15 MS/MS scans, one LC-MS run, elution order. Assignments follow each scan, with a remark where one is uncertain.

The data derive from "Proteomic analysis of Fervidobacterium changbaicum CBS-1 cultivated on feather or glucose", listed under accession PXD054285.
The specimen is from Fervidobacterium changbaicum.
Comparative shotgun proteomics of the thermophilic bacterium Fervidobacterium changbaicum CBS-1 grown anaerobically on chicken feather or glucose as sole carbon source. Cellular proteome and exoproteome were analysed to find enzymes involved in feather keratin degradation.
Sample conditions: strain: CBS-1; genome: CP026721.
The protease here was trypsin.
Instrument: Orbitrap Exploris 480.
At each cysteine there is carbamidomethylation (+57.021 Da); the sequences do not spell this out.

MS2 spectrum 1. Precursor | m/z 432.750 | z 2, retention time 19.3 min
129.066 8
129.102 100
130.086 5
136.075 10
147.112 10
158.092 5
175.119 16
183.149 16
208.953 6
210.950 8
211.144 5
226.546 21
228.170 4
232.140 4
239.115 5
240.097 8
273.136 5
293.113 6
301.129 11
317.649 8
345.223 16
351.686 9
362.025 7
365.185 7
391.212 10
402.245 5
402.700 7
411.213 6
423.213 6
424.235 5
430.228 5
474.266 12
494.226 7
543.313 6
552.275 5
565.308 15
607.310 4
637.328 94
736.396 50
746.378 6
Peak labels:
mz,ion
175.119,y1
232.140,y2
345.223,y3
474.266,y4
637.328,y5
736.396,y6
228.170,b2
158.092,y1-17
211.144,b2-17
424.235,precursor-17(2+)
293.113,int. YE
136.075,immonium Y
Potential peptides:
#1 KVYEIGR 99%
Bonds covered: 6 of 6; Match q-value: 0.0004; Precursor neutral mass: 863.485 Da; Stretches of unproven order: none

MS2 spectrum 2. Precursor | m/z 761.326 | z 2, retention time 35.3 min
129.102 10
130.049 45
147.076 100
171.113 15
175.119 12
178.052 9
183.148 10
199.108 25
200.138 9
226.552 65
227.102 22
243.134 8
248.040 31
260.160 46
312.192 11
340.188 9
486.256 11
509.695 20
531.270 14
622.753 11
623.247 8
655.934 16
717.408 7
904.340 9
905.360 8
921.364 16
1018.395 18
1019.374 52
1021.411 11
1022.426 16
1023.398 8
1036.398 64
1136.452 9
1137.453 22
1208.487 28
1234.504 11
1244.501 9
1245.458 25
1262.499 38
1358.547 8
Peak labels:
mz,ion
147.076,y1
260.160,y2
486.256,y4
921.364,b7
1036.398,b8
1262.499,b10
130.049,y1-17
243.134,y2-17
904.340,b7-17
1018.395,b8-18
1019.374,b8-17
509.695,b8-18(2+)
1245.458,b10-17
1358.547,b11-17
1234.504,a10
199.108,int. PE-28
227.102,int. PE
340.188,int. PEL
Potential peptides:
#1 QNDERYDDPELQ 90%
Bonds covered: 4 of 11; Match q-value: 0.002; Precursor neutral mass: 1520.637 Da; Stretches of unproven order: Q1-D7, P9-E10

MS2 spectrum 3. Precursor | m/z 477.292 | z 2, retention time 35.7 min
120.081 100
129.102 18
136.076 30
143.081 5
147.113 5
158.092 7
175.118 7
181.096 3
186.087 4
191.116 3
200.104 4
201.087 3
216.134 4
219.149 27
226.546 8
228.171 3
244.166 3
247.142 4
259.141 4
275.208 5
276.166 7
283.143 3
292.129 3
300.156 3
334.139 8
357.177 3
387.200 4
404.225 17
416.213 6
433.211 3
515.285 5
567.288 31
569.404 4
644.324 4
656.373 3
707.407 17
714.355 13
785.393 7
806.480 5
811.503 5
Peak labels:
mz,ion
147.113,y1
569.404,y5
811.503,y8
143.081,b2
200.104,b3
129.102,y1-18
228.171,y2-18
Potential peptides:
#1 AAGANPILVK 75%
#2 other 25%
Precursor neutral mass: 952.569 Da

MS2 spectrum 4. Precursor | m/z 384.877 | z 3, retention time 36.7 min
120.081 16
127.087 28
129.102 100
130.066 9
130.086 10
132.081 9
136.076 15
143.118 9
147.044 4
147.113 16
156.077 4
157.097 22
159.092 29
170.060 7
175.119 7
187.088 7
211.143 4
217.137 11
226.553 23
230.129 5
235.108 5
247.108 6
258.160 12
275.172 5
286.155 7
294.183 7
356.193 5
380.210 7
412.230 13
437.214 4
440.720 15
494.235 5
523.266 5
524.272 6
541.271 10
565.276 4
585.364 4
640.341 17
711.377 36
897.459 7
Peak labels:
mz,ion
147.113,y1
275.172,y3
412.230,y4
541.271,y5
640.341,y6
711.377,y7
356.193,y7(2+)
897.459,y8
157.097,b2
130.086,y1-17
523.266,y5-18
440.720,y8-17(2+)
129.102,a2
258.160,int. VW-28
286.155,int. VW
437.214,int. AVEH
159.092,immonium W
Potential peptides:
#1 GVVWAVEHGAK 99%
Bonds covered: 8 of 10; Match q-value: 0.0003; Precursor neutral mass: 1151.609 Da; Stretches of unproven order: G1-V2, G9-A10

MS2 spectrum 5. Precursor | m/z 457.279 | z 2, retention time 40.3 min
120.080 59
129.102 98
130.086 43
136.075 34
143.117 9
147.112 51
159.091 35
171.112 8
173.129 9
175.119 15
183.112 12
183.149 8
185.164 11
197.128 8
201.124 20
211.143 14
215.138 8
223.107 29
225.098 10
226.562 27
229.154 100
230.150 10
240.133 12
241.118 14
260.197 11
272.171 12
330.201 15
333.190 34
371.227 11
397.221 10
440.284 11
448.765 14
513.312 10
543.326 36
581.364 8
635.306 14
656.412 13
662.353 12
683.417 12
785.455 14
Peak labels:
mz,ion
147.112,y1
333.190,y2
543.326,y4
272.171,y4(2+)
656.412,y5
785.455,y6
371.227,b3
581.364,b5
129.102,y1-18
130.086,y1-17
240.133,b2-18
241.118,b2-17
230.150,a2
448.765,precursor-17(2+)
397.221,int. PLW
159.091,immonium W
Potential peptides:
#1 KEIPLWK 99%
Bonds covered: 5 of 6; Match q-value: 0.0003; Precursor neutral mass: 912.543 Da; Stretches of unproven order: P4-L5

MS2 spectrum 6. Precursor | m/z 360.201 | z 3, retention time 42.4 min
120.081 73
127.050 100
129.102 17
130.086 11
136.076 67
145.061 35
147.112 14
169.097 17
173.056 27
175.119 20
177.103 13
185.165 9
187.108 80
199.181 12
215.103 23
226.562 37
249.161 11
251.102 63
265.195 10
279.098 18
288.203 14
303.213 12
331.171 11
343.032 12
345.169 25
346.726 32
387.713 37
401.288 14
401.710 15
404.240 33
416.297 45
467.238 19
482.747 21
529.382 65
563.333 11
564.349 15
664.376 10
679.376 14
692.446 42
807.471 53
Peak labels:
mz,ion
147.112,y1
303.213,y2
416.297,y3
529.382,y4
265.195,y4(2+)
692.446,y5
346.726,y5(2+)
807.471,y6
404.240,y6(2+)
173.056,b2
129.102,y1-18
130.086,y1-17
145.061,a2
136.076,immonium Y
Potential peptides:
#1 GDVDYLLRK 99%
Bonds covered: 7 of 8; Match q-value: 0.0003; Precursor neutral mass: 1077.581 Da; Stretches of unproven order: G1-D2

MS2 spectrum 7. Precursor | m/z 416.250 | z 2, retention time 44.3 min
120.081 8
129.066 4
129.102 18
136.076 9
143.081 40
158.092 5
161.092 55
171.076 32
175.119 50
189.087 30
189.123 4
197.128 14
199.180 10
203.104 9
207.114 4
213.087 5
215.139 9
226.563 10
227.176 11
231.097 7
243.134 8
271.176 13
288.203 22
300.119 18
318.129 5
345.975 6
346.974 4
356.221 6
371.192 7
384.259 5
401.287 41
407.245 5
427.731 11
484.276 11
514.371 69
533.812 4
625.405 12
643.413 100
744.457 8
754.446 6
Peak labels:
mz,ion
175.119,y1
288.203,y2
401.287,y3
243.134,b2
158.092,y1-17
271.176,y2-17
384.259,y3-17
215.139,a2
407.245,precursor-18(2+)
Potential peptides:
#1 ELTSLIR 90%
Bonds covered: 4 of 6; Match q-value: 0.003; Precursor neutral mass: 830.485 Da; Stretches of unproven order: E1-L2, T3-S4

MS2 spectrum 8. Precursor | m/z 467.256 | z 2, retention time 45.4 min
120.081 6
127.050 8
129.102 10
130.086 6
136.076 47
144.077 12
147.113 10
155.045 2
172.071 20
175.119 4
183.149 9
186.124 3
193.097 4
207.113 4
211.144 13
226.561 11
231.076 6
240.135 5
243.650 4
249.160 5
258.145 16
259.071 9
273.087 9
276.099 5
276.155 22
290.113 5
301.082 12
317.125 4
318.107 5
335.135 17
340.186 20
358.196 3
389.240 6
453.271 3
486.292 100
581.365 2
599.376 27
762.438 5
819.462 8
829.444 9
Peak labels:
mz,ion
147.113,y1
276.155,y2
389.240,y3
486.292,y4
243.650,y4(2+)
599.376,y5
762.438,y6
819.462,y7
172.071,b2
335.135,b3
129.102,y1-18
130.086,y1-17
258.145,y2-18
581.365,y5-18
155.045,b2-17
317.125,b3-18
318.107,b3-17
144.077,a2
183.149,int. IP-28
211.144,int. IP
340.186,int. PLE
453.271,int. IPLE
136.076,immonium Y
Potential peptides:
#1 NGYIPLEK 99%
Bonds covered: 7 of 7; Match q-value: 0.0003; Precursor neutral mass: 932.497 Da; Stretches of unproven order: none

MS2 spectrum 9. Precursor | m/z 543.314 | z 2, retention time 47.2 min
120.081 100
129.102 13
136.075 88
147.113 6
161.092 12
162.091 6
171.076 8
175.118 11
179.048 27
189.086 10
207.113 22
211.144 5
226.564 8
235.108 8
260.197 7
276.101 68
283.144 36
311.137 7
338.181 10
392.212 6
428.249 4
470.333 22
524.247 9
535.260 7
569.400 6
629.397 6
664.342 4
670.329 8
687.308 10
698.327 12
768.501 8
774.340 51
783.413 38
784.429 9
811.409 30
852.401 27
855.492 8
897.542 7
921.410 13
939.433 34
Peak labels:
mz,ion
147.113,y1
260.197,y2
470.333,y4
569.400,y5
768.501,y7
897.542,y8
189.086,b2
129.102,y1-18
171.076,b2-18
161.092,a2
Potential peptides:
#1 TSEAQVPILK 90%
Bonds covered: 6 of 9; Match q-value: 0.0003; Precursor neutral mass: 1084.613 Da; Stretches of unproven order: T1-S2, A4-Q5, P7-I8

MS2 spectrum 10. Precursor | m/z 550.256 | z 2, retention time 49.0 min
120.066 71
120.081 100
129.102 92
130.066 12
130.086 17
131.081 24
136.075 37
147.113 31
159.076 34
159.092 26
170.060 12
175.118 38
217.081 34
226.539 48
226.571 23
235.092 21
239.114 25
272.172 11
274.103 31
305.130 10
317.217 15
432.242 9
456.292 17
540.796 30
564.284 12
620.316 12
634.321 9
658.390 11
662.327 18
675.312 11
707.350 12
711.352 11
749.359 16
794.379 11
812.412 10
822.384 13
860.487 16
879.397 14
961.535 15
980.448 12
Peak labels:
mz,ion
120.066,y1
235.092,y2
159.076,b2
620.316,b5
707.350,b6
980.448,b9
217.081,y2-18
274.103,y3-18
131.081,a2
120.081,immonium F
159.092,immonium W
Potential peptides:
#1 TGFKWSTGDT 99%
Bonds covered: 5 of 9; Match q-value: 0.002; Precursor neutral mass: 1098.497 Da; Stretches of unproven order: T1-G2, F3-W5, T7-G8

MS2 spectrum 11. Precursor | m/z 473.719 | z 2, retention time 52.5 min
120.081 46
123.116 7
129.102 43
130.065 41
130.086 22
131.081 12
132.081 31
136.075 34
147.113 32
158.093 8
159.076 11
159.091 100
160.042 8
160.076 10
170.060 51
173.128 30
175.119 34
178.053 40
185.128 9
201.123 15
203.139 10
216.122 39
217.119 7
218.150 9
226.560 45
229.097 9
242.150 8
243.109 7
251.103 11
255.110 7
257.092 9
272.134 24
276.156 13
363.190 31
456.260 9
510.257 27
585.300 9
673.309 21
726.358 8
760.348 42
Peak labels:
mz,ion
147.113,y1
276.156,y2
363.190,y3
510.257,y4
673.309,y5
760.348,y6
129.102,y1-18
130.086,y1-17
120.081,immonium F
136.075,immonium Y
159.091,immonium W
Potential peptides:
#1 WSYFSEK 99%
Bonds covered: 6 of 6; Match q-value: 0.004; Precursor neutral mass: 945.423 Da; Stretches of unproven order: none

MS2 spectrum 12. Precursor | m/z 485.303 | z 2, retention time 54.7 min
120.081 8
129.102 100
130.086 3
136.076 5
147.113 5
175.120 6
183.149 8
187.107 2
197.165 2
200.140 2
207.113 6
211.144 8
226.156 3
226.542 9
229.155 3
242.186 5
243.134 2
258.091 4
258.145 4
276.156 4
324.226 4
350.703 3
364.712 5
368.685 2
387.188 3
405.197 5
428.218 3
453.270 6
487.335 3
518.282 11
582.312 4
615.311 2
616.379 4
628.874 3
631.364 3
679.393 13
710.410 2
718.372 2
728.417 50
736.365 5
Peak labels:
mz,ion
147.113,y1
276.156,y2
405.197,y3
518.282,y4
631.364,y5
728.417,y6
364.712,y6(2+)
242.186,b2
129.102,y1-18
130.086,y1-17
258.145,y2-18
387.188,y3-18
710.410,y6-18
324.226,int. PII
453.270,int. PIIE
582.312,int. PIIEE
Potential peptides:
#1 IKPIIEEK 85%
#2 LKPEILEK 15%
Different peptides fit this precursor.
Bonds covered: 6 of 7; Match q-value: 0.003; Precursor neutral mass: 968.591 Da; Stretches of unproven order: I1-K2

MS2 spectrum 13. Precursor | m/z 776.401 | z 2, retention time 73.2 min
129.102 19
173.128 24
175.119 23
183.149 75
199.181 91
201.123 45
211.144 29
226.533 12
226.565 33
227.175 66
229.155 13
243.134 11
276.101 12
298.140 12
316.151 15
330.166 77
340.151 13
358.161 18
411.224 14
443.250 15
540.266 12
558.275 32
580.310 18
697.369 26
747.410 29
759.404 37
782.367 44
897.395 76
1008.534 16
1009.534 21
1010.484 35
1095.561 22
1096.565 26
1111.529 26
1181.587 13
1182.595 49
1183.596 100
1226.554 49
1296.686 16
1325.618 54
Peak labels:
mz,ion
175.119,y1
580.310,y4
782.367,y6
897.395,y7
1010.484,y8
1111.529,y9
1226.554,y10
1325.618,y11
227.175,b2
199.181,a2
298.140,int. VDT-18
316.151,int. VDT
330.166,int. DTL
Potential peptides:
#1 IIVDTLN(+0.98)SDLYER 99%
Bonds covered: 8 of 12; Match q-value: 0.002; Precursor neutral mass: 1550.787 Da; Stretches of unproven order: S8-D9, L10-E12

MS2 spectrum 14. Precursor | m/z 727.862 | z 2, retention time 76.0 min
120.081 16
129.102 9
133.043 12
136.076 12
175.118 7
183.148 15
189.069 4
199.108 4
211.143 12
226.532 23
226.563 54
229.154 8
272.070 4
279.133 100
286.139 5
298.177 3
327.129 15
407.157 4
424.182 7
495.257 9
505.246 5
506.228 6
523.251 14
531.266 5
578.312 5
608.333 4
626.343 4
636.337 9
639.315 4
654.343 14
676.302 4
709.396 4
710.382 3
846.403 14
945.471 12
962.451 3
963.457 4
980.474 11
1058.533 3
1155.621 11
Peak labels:
mz,ion
279.133,y2
286.139,b3
654.343,b7
980.474,b10
636.337,b7-18
962.451,b10-18
963.457,b10-17
298.177,int. PTV
327.129,int. PDN
424.182,int. PDNP
523.251,int. PDNPV
136.076,immonium Y
Potential peptides:
#1 IGDAPTVPDNPVPY 85%
#2 other 15%
Bonds covered: 4 of 13; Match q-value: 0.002; Precursor neutral mass: 1453.709 Da; Stretches of unproven order: I1-D3, A4-V7, P8-N10, P11-V12, P13-Y14

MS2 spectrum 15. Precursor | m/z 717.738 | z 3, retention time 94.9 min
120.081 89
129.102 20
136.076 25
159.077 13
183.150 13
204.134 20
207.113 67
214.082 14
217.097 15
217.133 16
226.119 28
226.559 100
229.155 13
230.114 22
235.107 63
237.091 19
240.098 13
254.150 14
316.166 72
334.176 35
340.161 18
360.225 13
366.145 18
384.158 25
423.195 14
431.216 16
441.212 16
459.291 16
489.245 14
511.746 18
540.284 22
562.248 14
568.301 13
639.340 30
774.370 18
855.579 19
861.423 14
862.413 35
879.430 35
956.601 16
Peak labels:
mz,ion
204.134,y2
360.225,y4
459.291,y5
855.579,y9
956.601,y10
879.430,b9
129.102,y1-18
861.423,b9-18
862.413,b9-17
431.216,b9-18(2+)
230.114,int. AGT
316.166,int. PFA
120.081,immonium F
Potential peptides:
#1 QVGHAGTLDPFATGLLIVGVGK isolated at M+1 90%
Bonds covered: 6 of 21; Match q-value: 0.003; Precursor neutral mass: 2150.192 Da (M+1 peak); Stretches of unproven order: Q1-D9, P10-A12, G14-I17, G19-V20, G21-K22